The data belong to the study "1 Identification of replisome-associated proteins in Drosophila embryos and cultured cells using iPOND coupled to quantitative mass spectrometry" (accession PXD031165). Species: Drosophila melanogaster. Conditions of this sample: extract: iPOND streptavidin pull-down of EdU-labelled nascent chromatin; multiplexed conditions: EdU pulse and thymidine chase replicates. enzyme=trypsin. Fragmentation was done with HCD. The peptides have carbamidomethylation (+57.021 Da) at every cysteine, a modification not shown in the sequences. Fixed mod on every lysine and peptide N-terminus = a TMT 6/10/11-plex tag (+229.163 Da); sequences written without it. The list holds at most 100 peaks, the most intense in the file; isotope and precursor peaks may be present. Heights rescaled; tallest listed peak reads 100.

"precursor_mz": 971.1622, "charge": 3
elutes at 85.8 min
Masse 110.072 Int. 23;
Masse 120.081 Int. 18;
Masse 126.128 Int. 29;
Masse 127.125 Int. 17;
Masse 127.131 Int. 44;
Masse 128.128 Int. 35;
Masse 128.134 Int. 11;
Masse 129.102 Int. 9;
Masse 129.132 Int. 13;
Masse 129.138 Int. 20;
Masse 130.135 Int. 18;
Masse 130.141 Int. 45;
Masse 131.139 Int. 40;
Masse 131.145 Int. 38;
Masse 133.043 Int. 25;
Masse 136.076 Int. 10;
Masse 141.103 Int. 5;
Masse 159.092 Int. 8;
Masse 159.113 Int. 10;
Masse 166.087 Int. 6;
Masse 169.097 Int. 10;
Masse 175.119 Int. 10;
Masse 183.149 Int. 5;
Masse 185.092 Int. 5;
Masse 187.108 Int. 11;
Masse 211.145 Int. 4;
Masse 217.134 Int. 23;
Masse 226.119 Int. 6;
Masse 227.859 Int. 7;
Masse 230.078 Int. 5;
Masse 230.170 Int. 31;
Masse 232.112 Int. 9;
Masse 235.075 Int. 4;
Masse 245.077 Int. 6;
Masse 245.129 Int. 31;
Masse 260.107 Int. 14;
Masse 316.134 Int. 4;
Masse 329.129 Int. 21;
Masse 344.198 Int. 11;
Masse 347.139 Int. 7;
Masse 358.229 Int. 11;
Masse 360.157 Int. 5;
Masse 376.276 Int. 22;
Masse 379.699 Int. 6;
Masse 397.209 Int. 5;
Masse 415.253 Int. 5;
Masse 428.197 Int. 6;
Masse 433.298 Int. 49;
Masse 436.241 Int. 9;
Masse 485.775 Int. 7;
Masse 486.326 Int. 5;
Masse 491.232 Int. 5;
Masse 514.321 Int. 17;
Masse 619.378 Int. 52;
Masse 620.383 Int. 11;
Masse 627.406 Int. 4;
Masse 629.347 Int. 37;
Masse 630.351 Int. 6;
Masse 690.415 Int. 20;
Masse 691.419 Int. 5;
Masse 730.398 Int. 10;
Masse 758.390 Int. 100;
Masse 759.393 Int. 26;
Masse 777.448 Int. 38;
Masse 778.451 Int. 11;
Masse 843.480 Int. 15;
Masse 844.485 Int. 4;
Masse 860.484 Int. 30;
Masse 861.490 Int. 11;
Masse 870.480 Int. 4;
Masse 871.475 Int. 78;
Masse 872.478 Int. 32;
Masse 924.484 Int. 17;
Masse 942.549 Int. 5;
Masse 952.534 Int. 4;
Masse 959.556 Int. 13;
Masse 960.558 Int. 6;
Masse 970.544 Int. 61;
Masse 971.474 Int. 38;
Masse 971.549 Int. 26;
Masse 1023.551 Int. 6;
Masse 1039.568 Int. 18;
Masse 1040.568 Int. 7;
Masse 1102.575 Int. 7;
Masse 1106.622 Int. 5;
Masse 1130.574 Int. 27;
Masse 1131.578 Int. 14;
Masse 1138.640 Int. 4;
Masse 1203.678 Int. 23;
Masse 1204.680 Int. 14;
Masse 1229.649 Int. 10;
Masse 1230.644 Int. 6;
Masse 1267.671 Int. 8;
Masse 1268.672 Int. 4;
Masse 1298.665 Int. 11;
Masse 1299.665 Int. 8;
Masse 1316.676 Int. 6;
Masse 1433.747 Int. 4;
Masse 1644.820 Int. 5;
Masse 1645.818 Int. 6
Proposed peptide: QGVDEIVCVSVNDPFVM(+15.99)SAWGK
Confidence: 0.99
Elemental formula: C123[13C]8H205N29[15N]2O39S2
Theoretical neutral mass: 2910.4661 Da
Mass error: -0.5 ppm
Share of listed intensity explained: 82%
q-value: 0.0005
Protein: Peroxiredoxin-5 (Prx5, Q960M4)
Residues the ladder does not order: V7-C8, V11-D13, P14-F15
Peak assignments: 120.081 (immonium F), 126.128 (tag reporter), 127.125 (tag reporter), 127.131 (tag reporter), 128.128 (tag reporter), 128.134 (tag reporter), 129.132 (tag reporter), 129.138 (tag reporter), 130.135 (tag reporter), 130.141 (tag reporter), 131.139 (tag reporter), 131.145 (tag reporter), 133.043 (immonium C(cam)), 159.092 (immonium W), 159.113 (internal VS-CO), 169.097 (internal VS-H2O), 187.108 (internal VS), 217.134 (internal PF-CO), 230.078 (internal ND), 230.170 (whole tag), 232.112 (internal VC-CO), 235.075 (internal M(+15.99)S), 245.077 (internal DE), 245.129 (internal PF), 260.107 (internal VC), 329.129 (internal CVS-H2O), 344.198 (internal PFV), 347.139 (internal CVS), 358.229 (b1), 360.157 (internal DPF), 376.276 (y1), 415.253 (b2), 433.298 (y2), 486.326 (a3), 491.232 (internal PFVM(+15.99)), 514.321 (b3), 619.378 (y3), 620.383 (y3 iso1), 629.347 (b4), 630.351 (b4 iso1), 690.415 (y4), 691.419 (y4 iso1), 730.398 (a5), 758.390 (b5), 759.393 (b5 iso1), 777.448 (y5), 778.451 (y5 iso1), 843.480 (a6), 844.485 (a6 iso1), 860.484 (y6-CH4SO), 861.490 (y6-CH4SO iso1), 871.475 (b6), 872.478 (b6 iso1), 924.484 (y6), 952.534 (b7-H2O), 959.556 (y7-CH4SO), 960.558 (y7-CH4SO iso1), 1023.551 (y7), 1102.575 (a8), 1106.622 (y8-CH4SO), 1130.574 (b8), 1131.578 (b8 iso1), 1203.678 (y9-CH4SO), 1204.680 (y9-CH4SO iso1), 1229.649 (b9), 1230.644 (b9 iso1), 1267.671 (y9), 1268.672 (y9 iso1), 1298.665 (b10-H2O), 1299.665 (b10-H2O iso1), 1316.676 (b10), 1644.820 (b13), 1645.818 (b13 iso1)